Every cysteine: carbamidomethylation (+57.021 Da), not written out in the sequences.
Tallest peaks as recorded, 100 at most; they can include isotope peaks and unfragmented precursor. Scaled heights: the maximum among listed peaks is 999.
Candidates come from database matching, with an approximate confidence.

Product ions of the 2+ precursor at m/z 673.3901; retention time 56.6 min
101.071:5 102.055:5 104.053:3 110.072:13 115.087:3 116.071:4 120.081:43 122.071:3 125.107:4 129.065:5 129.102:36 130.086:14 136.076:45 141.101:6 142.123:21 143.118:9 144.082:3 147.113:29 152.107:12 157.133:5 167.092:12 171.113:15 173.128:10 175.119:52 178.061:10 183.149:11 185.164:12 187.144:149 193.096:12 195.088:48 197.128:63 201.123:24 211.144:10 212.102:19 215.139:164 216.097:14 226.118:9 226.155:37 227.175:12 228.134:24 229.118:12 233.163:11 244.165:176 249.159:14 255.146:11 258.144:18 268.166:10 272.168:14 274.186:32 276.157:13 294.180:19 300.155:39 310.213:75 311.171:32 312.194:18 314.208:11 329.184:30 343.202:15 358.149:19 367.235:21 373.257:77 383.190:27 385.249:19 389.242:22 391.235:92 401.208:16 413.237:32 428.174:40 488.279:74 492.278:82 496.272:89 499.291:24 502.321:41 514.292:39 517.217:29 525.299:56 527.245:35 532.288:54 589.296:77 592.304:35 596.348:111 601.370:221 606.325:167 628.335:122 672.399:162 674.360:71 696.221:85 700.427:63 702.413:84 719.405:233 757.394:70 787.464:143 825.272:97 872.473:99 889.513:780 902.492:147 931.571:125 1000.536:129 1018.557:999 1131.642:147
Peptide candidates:
1. LTIEGLLNTFPK	almost certain, 99%
PTMs: none | Calculated mass: 1344.7653 Da | Error: +0.3 ppm | Intensity explained: 56% | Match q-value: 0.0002 | Neutral mass: 1344.766 Da
Ion assignments: [(147.113, "y_1"), (244.165, "y_2"), (391.235, "y_3"), (492.278, "y_4"), (606.325, "y_5"), (719.405, "y_6"), (889.513, "y_8"), (1018.557, "y_9"), (1131.642, "y_10"), (215.139, "b_2"), (514.292, "b_5"), (129.102, "y_1-H2O"), (130.086, "y_1-NH3"), (226.155, "y_2-H2O"), (589.296, "y_5-NH3"), (197.128, "b_2-H2O"), (310.213, "b_3-H2O"), (496.272, "b_5-H2O"), (187.144, "a_2"), (143.118, "internal GL-CO"), (171.113, "internal GL"), (216.097, "internal NT"), (227.175, "internal LL"), (228.134, "internal LN"), (300.155, "internal IEG"), (311.171, "internal LNT-H2O"), (329.184, "internal LNT"), (413.237, "internal IEGL"), (102.055, "imm. E"), (120.081, "imm. F")]

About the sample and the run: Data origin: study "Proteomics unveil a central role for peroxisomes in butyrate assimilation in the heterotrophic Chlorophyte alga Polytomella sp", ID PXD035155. Sample organism: Polytomella sp. SAG 198.80. Conditions of this sample: strain: SAG 198.80; material: cells; medium: HBP medium with butyrate (1 gC/L); time: exponential growth phase. For digestion, trypsin was used. Instrument = Q Exactive HF.